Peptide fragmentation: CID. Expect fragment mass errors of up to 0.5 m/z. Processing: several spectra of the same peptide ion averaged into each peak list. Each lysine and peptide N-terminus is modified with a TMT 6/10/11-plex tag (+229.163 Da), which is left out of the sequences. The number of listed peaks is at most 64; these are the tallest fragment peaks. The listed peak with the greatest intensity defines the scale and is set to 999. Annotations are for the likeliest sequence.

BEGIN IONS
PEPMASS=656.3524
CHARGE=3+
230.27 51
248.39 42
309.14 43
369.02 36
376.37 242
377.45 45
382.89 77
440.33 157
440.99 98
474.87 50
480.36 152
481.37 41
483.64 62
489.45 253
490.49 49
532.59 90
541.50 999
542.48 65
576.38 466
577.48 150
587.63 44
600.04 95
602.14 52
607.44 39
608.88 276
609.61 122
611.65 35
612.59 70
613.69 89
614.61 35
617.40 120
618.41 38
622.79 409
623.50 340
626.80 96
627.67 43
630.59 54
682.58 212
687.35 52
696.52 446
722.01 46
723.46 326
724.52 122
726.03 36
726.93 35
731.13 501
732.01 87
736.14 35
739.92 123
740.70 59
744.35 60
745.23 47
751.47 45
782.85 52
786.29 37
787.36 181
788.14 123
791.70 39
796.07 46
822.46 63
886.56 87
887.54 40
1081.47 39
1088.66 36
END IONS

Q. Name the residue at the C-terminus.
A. The residue is lysine (K).

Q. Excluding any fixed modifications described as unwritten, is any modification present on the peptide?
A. No, none.

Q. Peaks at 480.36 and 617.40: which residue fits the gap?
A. Difference 137.04, in line with histidine (H) (residue mass 137.06).

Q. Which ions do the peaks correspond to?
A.
376.37,y1 +K
489.45,y2 +I
576.38,y3 +S
723.46,y4 +F
886.56,y5 +Y
1088.66,y7 +SD
744.35,y10²⁺ +HFD
480.36,b2 +LH
617.40,b3 +H
382.89,b4²⁺ +F
440.33,b5²⁺ +D
1081.47,b7 +SD
541.50,b7²⁺
622.79,b8²⁺ +Y
696.52,b9²⁺ +F
739.92,b10²⁺ +S
532.59,b7-H2O²⁺
731.13,b10-H2O²⁺
787.36,b11-H2O²⁺
377.45,y1 13C
481.37,b2 13C
490.49,y2 13C
577.48,y3 13C
618.41,b3 13C
724.52,y4 13C
887.54,y5 13C

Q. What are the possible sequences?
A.
* LHHFDSDYFSIK - 99%

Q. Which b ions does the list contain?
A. b2, b3, b4, b5, b7, b8, b9 and b10.

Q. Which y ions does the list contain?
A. y1, y2, y3, y4, y5, y7 and y10.